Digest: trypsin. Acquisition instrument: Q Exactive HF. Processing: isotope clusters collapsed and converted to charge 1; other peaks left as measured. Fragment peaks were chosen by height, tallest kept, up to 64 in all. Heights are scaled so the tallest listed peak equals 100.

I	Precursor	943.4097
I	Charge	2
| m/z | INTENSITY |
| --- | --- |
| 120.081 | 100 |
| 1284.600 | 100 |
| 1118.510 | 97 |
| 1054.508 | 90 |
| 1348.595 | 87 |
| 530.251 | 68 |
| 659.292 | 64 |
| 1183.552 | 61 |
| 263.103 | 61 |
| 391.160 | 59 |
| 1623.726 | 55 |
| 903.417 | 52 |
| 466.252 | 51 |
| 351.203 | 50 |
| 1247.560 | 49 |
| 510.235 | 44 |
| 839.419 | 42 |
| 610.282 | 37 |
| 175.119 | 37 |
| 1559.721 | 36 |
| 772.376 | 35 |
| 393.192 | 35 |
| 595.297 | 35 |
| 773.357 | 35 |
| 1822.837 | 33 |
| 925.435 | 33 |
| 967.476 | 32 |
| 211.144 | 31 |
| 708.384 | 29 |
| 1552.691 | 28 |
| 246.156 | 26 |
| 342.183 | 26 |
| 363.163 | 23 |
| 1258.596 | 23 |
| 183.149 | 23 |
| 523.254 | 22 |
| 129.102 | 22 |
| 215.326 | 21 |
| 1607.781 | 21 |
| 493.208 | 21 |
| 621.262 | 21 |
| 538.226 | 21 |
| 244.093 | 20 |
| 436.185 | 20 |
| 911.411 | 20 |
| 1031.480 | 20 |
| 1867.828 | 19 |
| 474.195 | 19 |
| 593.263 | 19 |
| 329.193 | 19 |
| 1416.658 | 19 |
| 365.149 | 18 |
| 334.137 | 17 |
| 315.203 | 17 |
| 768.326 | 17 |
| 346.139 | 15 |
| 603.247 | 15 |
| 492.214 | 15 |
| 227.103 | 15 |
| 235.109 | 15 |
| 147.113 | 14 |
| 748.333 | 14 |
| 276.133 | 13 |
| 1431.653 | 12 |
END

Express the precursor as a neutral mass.
That works out to 1884.805 Da: (m/z − 1.00728) × 2.

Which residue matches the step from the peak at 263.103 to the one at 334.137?
Observed difference: 71.034. Matching residue: alanine (A). Residue mass: 71.037.

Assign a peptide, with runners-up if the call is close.
FDAGFTESQMLEHM[Oxidation]AR 0.99

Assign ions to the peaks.
F immonium: 120.081
y1: 175.119
a2: 235.109
int(DAG): 244.093
y2: 246.156
b2: 263.103
int(AGF): 276.133
y3-CH4SO: 329.193
b3: 334.137
b4: 391.160
y3: 393.192
y4-CH4SO: 466.252
a5: 510.235
y4: 530.251
b5: 538.226
y5-CH4SO: 595.297
b6-H2O: 621.262
y5: 659.292
y12(2+): 748.333
b7: 768.326
y6: 772.376
y7-CH4SO: 839.419
y7: 903.417
precursor-CH4SO(2+): 911.411
y8-CH4SO: 967.476
y8: 1031.480
y9-CH4SO: 1054.508
y9: 1118.510
y10-CH4SO: 1183.552
y10: 1247.560
y11-CH4SO: 1284.600
y11: 1348.595
y13: 1552.691
y14-CH4SO: 1559.721
y14: 1623.726

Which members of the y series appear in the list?
y1, y2, y3, y4, y5, y6, y7, y8, y9, y10, y11, y12, y13 and y14.